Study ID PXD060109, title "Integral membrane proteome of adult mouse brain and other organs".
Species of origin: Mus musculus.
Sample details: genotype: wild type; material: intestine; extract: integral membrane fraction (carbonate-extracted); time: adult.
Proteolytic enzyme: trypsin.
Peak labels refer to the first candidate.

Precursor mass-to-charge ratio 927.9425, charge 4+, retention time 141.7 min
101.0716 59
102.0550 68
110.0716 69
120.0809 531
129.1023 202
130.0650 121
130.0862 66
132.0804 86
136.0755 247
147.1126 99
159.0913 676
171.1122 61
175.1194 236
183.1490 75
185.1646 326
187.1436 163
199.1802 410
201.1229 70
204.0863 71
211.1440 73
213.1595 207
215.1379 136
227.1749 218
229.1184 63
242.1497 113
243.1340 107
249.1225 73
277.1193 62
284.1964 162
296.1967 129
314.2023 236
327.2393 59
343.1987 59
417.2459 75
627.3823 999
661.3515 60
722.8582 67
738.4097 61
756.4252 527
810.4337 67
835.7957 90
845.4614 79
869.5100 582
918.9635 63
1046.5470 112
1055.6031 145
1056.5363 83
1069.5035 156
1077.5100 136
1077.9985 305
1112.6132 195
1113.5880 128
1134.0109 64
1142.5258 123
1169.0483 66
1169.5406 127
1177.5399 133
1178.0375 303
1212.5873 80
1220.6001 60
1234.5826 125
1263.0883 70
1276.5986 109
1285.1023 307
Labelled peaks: 102.0550 [Imm-E]; 110.0716 [Imm-H]; 120.0809 [Imm-F]; 159.0913 [Imm-W]; 171.1122 [int(IG)]; 175.1194 [y1+]; 183.1490 [int(PL-CO)]; 185.1646 [int(VL-CO)]; 187.1436 [int(LT-CO)]; 199.1802 [a2+]; 201.1229 [int(LD-CO)]; 211.1440 [int(PL)]; 213.1595 [int(VL)]; 215.1379 [int(LT)]; 227.1749 [b2+]; 229.1184 [int(LD)]; 242.1497 [int(IGA)]; 243.1340 [int(LE)]; 249.1225 [int(TF)]; 284.1964 [b3+]; 343.1987 [int(IGAT)]; 417.2459 [y3+]; 627.3823 [y5+]; 738.4097 [y6-H2O+]; 756.4252 [y6+]; 869.5100 [y7+]; 1046.5470 [b11+]; 1112.6132 [y9+]; 1142.5258 [y29+++]
Candidate sequences:
- LIGATFATGDVLTFLDC(+57.02)HC(+57.02)EC(+57.02)NTGWLEPLLER (90%)
Chemical formula: C163H250N42O51S3
Precursor error: -0.4 ppm
Share of listed intensity explained: 61%
Bonds covered: 9 of 31
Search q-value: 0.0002
Observed mass: 3707.741 Da